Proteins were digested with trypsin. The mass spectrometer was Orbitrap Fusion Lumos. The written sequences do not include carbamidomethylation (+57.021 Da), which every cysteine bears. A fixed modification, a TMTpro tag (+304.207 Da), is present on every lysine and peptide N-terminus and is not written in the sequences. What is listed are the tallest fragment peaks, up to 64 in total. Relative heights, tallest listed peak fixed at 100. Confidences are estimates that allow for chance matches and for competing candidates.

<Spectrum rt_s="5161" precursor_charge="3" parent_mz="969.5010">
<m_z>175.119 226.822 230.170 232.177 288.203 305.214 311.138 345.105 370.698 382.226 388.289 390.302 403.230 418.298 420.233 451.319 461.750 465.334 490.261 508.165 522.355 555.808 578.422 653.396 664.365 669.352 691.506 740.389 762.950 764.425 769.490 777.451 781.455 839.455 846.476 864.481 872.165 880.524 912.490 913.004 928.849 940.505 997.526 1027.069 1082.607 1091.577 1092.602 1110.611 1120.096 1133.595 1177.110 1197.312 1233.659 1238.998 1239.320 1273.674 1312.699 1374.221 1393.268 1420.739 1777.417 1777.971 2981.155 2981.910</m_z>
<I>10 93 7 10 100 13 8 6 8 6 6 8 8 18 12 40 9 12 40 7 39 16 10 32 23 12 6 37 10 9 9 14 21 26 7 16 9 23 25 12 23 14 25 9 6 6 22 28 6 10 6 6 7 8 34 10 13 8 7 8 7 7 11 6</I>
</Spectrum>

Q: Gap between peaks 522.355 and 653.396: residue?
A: A gap of 131.041 fits methionine (M), residue mass 131.040.

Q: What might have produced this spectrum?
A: SNYAVTGLYFYDNDVVQMAK
Estimated confidence: 0.99
Other candidates: none

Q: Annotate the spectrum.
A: 451.319 (y1), 522.355 (y2), 653.396 (y3), 781.455 (y4), 880.524 (y5), 669.352 (b3), 740.389 (b4), 839.455 (b5), 940.505 (b6), 997.526 (b7), 1110.611 (b8), 1273.674 (b9), 1420.739 (b10), 764.425 (y4-NH3), 1092.602 (b8-H2O), 1082.607 (a8), 345.105 (internal DND), 508.165 (internal YDND), 305.214 (whole tag)

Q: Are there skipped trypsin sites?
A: Zero missed sites.

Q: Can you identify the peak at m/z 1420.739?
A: Identity of m/z 1420.739: b10 - the first 10 residues (SNYAVTGLYF), charge 1+.

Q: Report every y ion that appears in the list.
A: y1, y2, y3, y4 and y5.

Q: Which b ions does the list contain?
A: b3, b4, b5, b6, b7, b8, b9 and b10.